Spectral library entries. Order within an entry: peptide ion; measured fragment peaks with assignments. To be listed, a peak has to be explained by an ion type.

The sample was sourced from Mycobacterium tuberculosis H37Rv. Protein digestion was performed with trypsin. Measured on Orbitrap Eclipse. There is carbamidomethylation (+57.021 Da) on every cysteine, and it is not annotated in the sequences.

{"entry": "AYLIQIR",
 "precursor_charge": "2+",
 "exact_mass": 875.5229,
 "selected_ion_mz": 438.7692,
 "ms2": [[136.076,73,"imm. Y"],[158.092,11,"y1-NH3"],[175.119,48,"y1"],[207.113,86,"a2"],[235.109,15,"b2"],[242.150,8,"int IQ"],[271.177,10,"y2-NH3"],[288.204,23,"y2"],[355.234,8,"int LIQ"],[398.251,5,"y3-H2O"],[399.236,7,"y3-NH3"],[416.262,27,"y3"],[529.347,63,"y4"],[642.431,100,"y5"]]}
Reliability: secure

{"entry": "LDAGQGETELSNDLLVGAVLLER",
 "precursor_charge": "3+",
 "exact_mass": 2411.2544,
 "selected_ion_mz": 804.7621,
 "ms2": [[175.118,9,"y1"],[187.070,3,"int DA"],[228.134,4,"int VGA"],[229.116,6,"b2"],[304.160,7,"y2"],[317.109,13,"int SND"],[417.247,10,"y3"],[430.192,4,"int LSND"],[468.214,4,"b5-NH3"],[485.236,5,"b5"],[530.330,16,"y4"],[629.399,15,"y5"],[671.295,7,"b7"],[700.434,14,"y6"],[757.457,100,"y7"],[856.525,68,"y8"],[883.379,5,"b9-H2O"],[901.388,11,"b9"],[969.612,29,"y9"],[997.451,5,"b10-NH3"],[1014.464,11,"b10"],[1101.501,4,"b11"],[1313.552,4,"b13-NH3"],[1330.572,21,"b13"]]}
Reliability: secure